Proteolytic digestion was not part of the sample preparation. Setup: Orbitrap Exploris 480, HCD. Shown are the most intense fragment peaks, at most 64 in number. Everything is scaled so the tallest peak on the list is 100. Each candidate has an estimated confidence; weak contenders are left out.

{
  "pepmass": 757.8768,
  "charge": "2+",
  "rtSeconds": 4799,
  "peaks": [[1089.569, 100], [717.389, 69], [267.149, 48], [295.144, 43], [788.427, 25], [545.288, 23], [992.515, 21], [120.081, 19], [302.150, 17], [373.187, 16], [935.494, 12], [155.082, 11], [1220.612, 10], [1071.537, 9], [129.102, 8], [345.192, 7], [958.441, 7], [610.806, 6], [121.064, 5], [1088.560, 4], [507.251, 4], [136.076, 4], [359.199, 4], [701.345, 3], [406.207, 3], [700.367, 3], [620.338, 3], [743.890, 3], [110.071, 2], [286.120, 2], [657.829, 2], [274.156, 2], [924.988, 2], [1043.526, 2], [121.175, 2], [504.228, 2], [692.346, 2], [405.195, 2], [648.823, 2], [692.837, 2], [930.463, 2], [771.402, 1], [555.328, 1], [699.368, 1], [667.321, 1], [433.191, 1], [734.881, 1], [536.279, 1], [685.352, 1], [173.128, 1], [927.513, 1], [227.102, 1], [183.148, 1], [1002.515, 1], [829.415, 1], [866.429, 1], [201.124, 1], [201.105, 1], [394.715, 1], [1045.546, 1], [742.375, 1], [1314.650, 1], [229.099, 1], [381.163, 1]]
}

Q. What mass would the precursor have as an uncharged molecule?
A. 1513.739 Da, where the mass equals 2 times (m/z − 1.00728).

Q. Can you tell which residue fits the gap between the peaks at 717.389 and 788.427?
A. Here the gap is 71.038, a match for alanine (A) with its residue mass of 71.037.

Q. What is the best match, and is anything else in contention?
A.
* FFMPGFAPLTSRGS, 99%

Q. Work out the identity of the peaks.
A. 120.081: immonium F, 155.082: int. PG, 201.105: int. MP-CO, 229.099: int. MP, 267.149: a2, 286.120: int. MPG, 295.144: b2, 302.150: y3-NH3, 359.199: y7^2, 373.187: int. PGFA, 394.715: y8^2, 406.207: y4, 433.191: int. FMPG, 507.251: y5, 536.279: y11-H2O^2, 545.288: y11^2, 555.328: int. PLTSR, 610.806: y12^2, 620.338: y6, 700.367: y7-NH3, 717.389: y7, 771.402: y8-NH3, 788.427: y8, 935.494: y9, 992.515: y10, 1089.569: y11, 1220.612: y12

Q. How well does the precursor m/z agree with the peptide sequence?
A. The error is +0.2 ppm relative to the theoretical m/z of 757.8767.